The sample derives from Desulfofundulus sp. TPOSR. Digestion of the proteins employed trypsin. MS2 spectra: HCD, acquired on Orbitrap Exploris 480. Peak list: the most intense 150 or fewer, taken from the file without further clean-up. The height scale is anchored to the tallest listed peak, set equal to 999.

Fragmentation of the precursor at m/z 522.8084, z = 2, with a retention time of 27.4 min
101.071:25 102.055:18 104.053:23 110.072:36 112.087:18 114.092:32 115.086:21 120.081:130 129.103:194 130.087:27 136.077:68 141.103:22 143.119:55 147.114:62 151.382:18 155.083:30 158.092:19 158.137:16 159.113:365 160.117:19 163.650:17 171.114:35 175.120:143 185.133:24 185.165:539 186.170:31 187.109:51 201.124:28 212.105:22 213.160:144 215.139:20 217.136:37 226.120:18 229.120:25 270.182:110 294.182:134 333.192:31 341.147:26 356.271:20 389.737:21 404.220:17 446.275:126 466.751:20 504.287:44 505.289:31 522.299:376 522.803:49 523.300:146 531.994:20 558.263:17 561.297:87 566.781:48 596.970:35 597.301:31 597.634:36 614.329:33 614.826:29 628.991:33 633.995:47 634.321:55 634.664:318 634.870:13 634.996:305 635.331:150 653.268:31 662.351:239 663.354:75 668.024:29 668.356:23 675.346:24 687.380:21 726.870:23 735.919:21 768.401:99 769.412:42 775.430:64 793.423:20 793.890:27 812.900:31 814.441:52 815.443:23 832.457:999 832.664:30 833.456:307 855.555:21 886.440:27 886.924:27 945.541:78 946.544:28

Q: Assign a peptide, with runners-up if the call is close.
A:
1) VIGLTDISAR [99%]

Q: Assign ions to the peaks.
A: 112.087 is imm R-NH3, 143.119 is int IG-CO, 158.092 is y1-NH3, 171.114 is int IG, 175.120 is y1, 185.165 is a2, 186.170 is a2 13C, 201.124 is int IS, 213.160 is b2, 215.139 is int LT, 229.120 is int DI, 270.182 is b3, 333.192 is y3, 446.275 is y4, 561.297 is y5, 662.351 is y6, 663.354 is y6 13C, 775.430 is y7, 814.441 is y8-H2O, 815.443 is y8-H2O 13C, 832.457 is y8, 833.456 is y8 13C, 945.541 is y9, 946.544 is y9 13C

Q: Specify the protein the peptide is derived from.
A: Uncharacterized conserved protein, DUF169 family (SAMN02745219_02339, A0A1M6IIP1, Desulfofundulus thermosubterraneus), residues 208 to 217.

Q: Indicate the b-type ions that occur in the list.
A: b2 and b3.

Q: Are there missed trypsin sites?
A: No site was missed.

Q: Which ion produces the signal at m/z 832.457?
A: The ion y8 accounts for m/z 832.457: the last 8 residues (GLTDISAR), charge 1+.